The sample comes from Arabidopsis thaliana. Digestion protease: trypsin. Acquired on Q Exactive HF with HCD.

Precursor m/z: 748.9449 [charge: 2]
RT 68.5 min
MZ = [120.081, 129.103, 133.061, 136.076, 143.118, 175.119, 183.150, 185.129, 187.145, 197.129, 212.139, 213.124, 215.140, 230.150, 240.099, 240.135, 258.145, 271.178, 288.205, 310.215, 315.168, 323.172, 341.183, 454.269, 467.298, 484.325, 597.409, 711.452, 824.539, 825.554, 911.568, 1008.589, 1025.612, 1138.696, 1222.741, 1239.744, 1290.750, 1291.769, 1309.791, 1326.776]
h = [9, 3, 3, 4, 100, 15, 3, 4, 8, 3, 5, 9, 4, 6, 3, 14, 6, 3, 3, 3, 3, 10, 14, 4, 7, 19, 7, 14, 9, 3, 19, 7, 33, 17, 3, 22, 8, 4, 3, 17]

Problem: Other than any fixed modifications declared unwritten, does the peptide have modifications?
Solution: Yes, the peptide bears carbamidomethylation on the N-terminus.

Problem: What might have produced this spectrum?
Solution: [Carbamidomethyl]-ISTLNSLNLPVLR, fairly high

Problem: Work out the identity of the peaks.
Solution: 143.118 a1 | 175.119 y1 | 187.145 int TL-CO | 197.129 int PV | 215.140 int TL | 230.150 a2 | 240.135 b2-H2O | 258.145 b2 | 271.178 y2-NH3 | 288.205 y2 | 310.215 int LPV | 315.168 int LNS | 341.183 b3-H2O | 454.269 b4-H2O | 467.298 y4-NH3 | 484.325 y4 | 597.409 y5 | 711.452 y6 | 824.539 y7 | 911.568 y8 | 1008.589 y9-NH3 | 1025.612 y9 | 1138.696 y10 | 1239.744 y11 | 1326.776 y12

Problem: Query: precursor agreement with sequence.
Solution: m/z (calc) = 748.9434; error = +2.0 ppm.

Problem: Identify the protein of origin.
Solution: 12S seed storage protein CRD (CRD, Q9ZWA9), residues 301 to 313; number of other genes with the same peptide: 2.

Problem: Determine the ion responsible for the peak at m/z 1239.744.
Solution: m/z: 1239.744 | Ion: y11 | Description: the last 11 residues (TLNSLNLPVLR), charge 1+